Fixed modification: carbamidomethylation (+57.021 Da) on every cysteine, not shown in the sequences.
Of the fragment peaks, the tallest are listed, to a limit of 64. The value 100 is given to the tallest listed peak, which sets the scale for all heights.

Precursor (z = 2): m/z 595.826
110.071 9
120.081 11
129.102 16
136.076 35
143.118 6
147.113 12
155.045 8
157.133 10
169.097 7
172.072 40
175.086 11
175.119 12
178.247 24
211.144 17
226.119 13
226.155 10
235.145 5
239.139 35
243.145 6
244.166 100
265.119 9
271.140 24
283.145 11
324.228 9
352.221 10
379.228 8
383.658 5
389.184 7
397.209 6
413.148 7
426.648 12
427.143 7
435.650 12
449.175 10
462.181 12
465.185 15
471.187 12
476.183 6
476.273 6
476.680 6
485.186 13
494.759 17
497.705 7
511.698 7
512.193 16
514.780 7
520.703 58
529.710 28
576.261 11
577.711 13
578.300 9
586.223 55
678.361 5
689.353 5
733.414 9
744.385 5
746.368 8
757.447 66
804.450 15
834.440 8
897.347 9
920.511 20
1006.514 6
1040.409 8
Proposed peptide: GNVYPAIDTLK (99%)
Modifications: none
Formula: C54H87N13O17
Intensity explained: 25%
Backbone bonds with an ion: 5 of 10
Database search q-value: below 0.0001
Measured neutral mass: 1189.637 Da
Residues whose order the peaks leave open: G1-N2, P5-I7, D8-L10
Peaks accounted for:
ion	m/z
y1-18	129.102
imm(Y)	136.076
y1	147.113
b2-17	155.045
b2	172.072
a3	243.145
b3	271.140
y7^2	379.228
int PAID	397.209
y4	476.273
y7	757.447
y8	920.511

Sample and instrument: The biological material was derived from Moorella thermoacetica ATCC 39073. Sample conditions: strain: ATCC 39073. Cleaved with trypsin. Instrument: Orbitrap Fusion Lumos (fragmentation by HCD).